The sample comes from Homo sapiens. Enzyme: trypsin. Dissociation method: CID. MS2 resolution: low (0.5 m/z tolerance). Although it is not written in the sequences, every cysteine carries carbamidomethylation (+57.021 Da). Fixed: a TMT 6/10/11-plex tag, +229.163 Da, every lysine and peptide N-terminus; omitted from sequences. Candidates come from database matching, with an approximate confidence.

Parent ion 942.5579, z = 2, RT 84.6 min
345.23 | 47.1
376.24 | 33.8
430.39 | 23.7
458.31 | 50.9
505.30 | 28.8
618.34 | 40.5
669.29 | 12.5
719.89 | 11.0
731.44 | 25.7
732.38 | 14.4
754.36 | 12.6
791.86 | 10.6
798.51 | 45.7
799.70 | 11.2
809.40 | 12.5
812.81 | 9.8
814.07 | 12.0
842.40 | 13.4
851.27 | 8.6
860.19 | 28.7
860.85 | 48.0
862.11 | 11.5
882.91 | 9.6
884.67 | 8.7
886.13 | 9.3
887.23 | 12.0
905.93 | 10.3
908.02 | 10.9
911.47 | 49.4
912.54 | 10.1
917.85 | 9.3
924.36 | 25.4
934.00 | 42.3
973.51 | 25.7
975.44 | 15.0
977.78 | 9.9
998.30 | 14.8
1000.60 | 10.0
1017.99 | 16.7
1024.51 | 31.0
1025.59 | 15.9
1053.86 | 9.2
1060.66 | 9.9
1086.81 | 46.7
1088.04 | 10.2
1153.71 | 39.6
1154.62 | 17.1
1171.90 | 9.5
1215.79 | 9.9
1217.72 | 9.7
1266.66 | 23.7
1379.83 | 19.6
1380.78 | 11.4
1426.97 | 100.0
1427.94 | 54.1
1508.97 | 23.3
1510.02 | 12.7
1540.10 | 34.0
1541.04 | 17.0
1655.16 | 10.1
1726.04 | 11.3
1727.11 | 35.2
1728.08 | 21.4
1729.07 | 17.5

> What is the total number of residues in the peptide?
It has 12 residues.

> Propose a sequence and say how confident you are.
{"DLPNELIELLEK": 0.99}

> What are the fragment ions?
{"b1": 345.23, "y1": 376.24, "a2": 430.39, "b2": 458.31, "y2": 505.30, "y3": 618.34, "b4": 669.29, "y4": 731.44, "y4 isotope": 732.38, "b5": 798.51, "b5 isotope": 799.70, "y5": 860.85, "b6": 911.47, "b6 isotope": 912.54, "precursor-H2O++": 934.00, "y6": 973.51, "b7": 1024.51, "b7 isotope": 1025.59, "y7": 1086.81, "b8": 1153.71, "b8 isotope": 1154.62, "y8": 1215.79, "b9": 1266.66, "b10": 1379.83, "b10 isotope": 1380.78, "y10": 1426.97, "y10 isotope": 1427.94, "b11": 1508.97, "b11 isotope": 1510.02, "y11": 1540.10, "y11 isotope": 1541.04}